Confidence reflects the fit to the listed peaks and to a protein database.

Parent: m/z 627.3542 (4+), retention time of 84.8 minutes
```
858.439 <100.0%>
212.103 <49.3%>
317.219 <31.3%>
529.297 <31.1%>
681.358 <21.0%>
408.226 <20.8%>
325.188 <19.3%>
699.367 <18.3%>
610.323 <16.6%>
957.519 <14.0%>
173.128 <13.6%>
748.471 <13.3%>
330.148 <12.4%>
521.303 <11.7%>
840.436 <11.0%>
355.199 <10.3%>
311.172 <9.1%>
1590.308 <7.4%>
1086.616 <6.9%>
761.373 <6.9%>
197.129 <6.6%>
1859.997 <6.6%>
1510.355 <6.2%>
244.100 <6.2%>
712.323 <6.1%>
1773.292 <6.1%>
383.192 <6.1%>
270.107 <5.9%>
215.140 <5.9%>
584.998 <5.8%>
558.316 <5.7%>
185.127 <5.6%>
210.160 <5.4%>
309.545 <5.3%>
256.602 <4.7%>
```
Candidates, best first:
#1 EGKELAAIAPNITIKVPMTPDGLK [0.90]
Mods: none | Calculated mass: 2505.3876 Da | Precursor mass error: +0.0 ppm | Intensity explained: 66% | Backbone bonds with an ion: 4 of 23 | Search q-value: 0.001 | Protein: Probable transaldolase (fsa, A0A0B6ASN5) | Residues: 69-92
Interpreted peaks:
| m/z | ion |
|---|---|
| 317.219 | y3+ |
| 529.297 | y5+ |
| 858.439 | y8+ |
| 699.367 | b7+ |
| 840.436 | y8-H2O+ |
| 610.323 | b6-H2O+ |
| 681.358 | b7-H2O+ |
| 185.127 | internal-LA |
| 197.129 | internal-VP |
| 212.103 | internal-PN |
| 215.140 | internal-IT |
| 270.107 | internal-PDG |
| 325.188 | internal-PNI |
| 330.148 | internal-PMT |
| 383.192 | internal-PDGL |

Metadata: Sampled organism(s): Priestia megaterium NBRC 15308 = ATCC 14581. The sample: strain: NBRC 15308 (ATCC 14581). Digestion of the proteins employed trypsin. MS/MS acquired on Q Exactive.